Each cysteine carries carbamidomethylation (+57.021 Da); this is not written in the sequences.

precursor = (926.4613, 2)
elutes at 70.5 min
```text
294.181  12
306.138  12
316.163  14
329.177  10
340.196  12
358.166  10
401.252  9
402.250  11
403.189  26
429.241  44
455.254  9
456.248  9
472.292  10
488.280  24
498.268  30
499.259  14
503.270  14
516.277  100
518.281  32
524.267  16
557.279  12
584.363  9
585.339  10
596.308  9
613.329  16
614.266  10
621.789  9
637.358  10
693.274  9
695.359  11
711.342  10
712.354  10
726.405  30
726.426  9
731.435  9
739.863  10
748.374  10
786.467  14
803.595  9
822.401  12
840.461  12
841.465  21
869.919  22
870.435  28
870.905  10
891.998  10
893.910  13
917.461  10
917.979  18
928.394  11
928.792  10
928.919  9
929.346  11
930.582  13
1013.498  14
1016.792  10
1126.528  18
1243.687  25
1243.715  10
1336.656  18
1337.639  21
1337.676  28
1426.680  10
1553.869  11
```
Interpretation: LPFASPINPLYDTEFK, very likely, 90%
Mods: none | Calculated monoisotopic mass: 1850.9455 Da | Precursor error: -20.2 ppm | Matched intensity: 38% | Bonds covered: 8 of 15 | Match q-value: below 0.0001 | Observed mass: 1850.908 Da | Order not fixed by the main ion series: P2-A4, P9-D12, T13-E14, F15-K16
Assignments:
y2: 294.181
int PFA: 316.163
b3-H2O: 340.196
a4: 401.252
b4: 429.241
a5: 488.280
b5-H2O: 498.268
b5: 516.277
y4: 524.267
a6: 585.339
b6: 613.329
y12^2: 712.354
b7: 726.426
b8: 840.461
y15^2: 869.919
parent-H2O^2: 917.461
y9: 1126.528
y11: 1336.656

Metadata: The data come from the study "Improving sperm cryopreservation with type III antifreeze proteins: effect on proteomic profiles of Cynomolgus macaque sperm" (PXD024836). Recorded for this sample: organism: Macaca fascicularis; material: sperm. Digestion protease: trypsin. Run on timsTOF Pro.